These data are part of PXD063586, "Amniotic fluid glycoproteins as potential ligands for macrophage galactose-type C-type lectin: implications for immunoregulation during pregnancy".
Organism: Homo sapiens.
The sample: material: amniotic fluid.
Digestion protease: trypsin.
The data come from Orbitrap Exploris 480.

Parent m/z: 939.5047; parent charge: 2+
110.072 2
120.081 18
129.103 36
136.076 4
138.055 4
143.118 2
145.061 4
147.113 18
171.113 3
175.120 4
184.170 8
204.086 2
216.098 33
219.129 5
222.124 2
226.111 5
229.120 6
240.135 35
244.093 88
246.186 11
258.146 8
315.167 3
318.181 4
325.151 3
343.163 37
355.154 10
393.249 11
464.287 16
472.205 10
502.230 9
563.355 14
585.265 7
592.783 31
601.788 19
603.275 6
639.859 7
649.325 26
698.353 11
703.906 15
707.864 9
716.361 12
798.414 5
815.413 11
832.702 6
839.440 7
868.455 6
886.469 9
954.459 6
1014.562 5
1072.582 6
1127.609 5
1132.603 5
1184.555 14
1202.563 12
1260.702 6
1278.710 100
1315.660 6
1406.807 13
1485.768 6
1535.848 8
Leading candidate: D[Carbamidomethyl]AVEKPQEFTIVAFVK (50%); or [Carbamidomethyl]-DAVEKPQEFTIVAFVK (20%)
The peaks do not settle the modification site.
Measured neutral mass: 1876.995 Da
Labelled peaks for the first candidate: 1278.710 is y11, 244.093 is b2, 343.163 is b3, 129.103 is y1-H2O, 240.135 is internal EK-H2O, 216.098 is a2, 592.783 is b10-H2O²⁺, 649.325 is b11-H2O²⁺, 601.788 is b10²⁺, 120.081 is Imm-F, 147.113 is y1, 464.287 is y4, 703.906 is y12²⁺, 563.355 is y5, 1184.555 is b10-H2O, 1406.807 is y12, 1202.563 is b10, 716.361 is internal PQEFTI, 393.249 is y3, 472.205 is b4, 707.864 is b12²⁺, 502.230 is internal PQEF, 258.146 is internal EK, 1535.848 is y13, 639.859 is y11²⁺, 229.120 is internal VE, 954.459 is b8, 1315.660 is b11, 1485.768 is b13, 603.275 is internal PQEFT, 1260.702 is y11-H2O, 318.181 is internal VAF, 145.061 is a1, 325.151 is b3-H2O, 171.113 is internal AV, 315.167 is a3, 143.118 is internal AV-CO